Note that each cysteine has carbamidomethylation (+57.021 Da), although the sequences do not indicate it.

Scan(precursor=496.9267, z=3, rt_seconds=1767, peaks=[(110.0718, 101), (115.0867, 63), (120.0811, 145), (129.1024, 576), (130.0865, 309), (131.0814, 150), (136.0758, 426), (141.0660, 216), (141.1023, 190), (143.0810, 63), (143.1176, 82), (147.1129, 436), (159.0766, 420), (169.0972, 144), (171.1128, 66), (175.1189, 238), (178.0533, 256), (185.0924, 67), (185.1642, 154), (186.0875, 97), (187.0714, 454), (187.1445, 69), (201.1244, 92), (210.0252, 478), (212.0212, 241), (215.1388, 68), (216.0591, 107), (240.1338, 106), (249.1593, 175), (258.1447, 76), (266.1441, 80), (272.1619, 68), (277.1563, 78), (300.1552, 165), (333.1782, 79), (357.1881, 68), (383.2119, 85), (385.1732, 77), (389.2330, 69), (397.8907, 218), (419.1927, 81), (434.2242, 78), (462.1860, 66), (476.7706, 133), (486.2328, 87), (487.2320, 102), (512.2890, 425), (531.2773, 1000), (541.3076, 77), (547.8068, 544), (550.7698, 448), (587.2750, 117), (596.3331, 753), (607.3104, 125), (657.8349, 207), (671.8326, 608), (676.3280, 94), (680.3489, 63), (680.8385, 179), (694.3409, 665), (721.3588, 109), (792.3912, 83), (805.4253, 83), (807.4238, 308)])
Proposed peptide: RAEETIERDLEK [near certain]
Chemical formula: C61H105N19O24
Explained intensity: 23%
Bonds covered: 6 of 11
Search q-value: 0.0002
Protein: Helicase ATP-binding domain-containing protein (Esi_0381_0009, D7FZQ4)
Precursor neutral mass: 1487.758 Da
Order not fixed by the main ion series: R1-E3, I6-D9
Annotated peaks: {"129.1024": "y1-H2O+", "130.0865": "y1-NH3+", "147.1129": "y1+", "258.1447": "y2-H2O+", "357.1881": "b3+", "486.2328": "b4+", "550.7698": "b9++", "587.2750": "b5+", "607.3104": "b10++", "657.8349": "y11-H2O++", "671.8326": "b11++"}

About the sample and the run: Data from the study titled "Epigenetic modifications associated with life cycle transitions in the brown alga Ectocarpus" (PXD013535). Species of origin: Ectocarpus siliculosus. The proteins had been digested by trypsin. Spectra were acquired by HCD fragmentation; the instrument was Q Exactive HF-X.